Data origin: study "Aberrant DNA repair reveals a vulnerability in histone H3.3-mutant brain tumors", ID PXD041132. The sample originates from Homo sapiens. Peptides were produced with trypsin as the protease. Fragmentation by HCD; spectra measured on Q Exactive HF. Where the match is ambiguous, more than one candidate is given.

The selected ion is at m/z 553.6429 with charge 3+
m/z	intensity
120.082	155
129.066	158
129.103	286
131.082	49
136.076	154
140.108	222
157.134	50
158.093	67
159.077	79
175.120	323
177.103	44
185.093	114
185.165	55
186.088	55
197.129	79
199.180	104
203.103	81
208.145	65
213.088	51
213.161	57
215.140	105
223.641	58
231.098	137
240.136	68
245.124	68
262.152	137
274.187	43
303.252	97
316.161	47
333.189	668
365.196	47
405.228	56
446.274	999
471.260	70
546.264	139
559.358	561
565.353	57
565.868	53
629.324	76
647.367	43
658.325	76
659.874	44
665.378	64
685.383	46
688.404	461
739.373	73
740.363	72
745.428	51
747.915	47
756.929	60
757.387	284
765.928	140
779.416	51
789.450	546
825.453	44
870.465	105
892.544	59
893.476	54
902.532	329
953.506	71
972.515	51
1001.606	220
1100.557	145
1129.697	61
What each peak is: 175.120 = y_1+, 262.152 = y_2+, 333.189 = y_3+, 446.274 = y_4+, 223.641 = y_4++, 559.358 = y_5+, 688.404 = y_6+, 789.450 = y_7+, 902.532 = y_8+, 1001.606 = y_9+, 1129.697 = y_10+, 565.353 = y_10++, 765.928 = y_14++, 129.066 = b_2+, 186.088 = b_3+, 658.325 = b_7+, 757.387 = b_8+, 870.465 = b_9+, 1100.557 = b_11+, 245.124 = y_2-NH3+, 316.161 = y_3-NH3+, 756.929 = y_14-H2O++, 739.373 = b_8-H2O+, 740.363 = b_8-NH3+, 953.506 = b_10-H2O+, 158.093 = a_3+, 131.082 = int. GT-CO, 159.077 = int. GT, 185.165 = int. VL-CO, 197.129 = int. LT-H2O, 203.103 = int. TE-CO, 213.088 = int. TE-H2O, 213.161 = int. VL, 215.140 = int. LT, 231.098 = int. TE, 471.260 = int. NEKV
Peptide: GAGTNEKVLTEIIASR
Estimated confidence: secure, 99%
Next best: -
Molecular formula: C70H123N21O25
Calculated monoisotopic mass: 1657.8999 Da
Mass error: +4.2 ppm
Matched intensity: 74%
Cleavages seen: 12 of 15
Species: Homo sapiens
Measured neutral mass: 1657.907 Da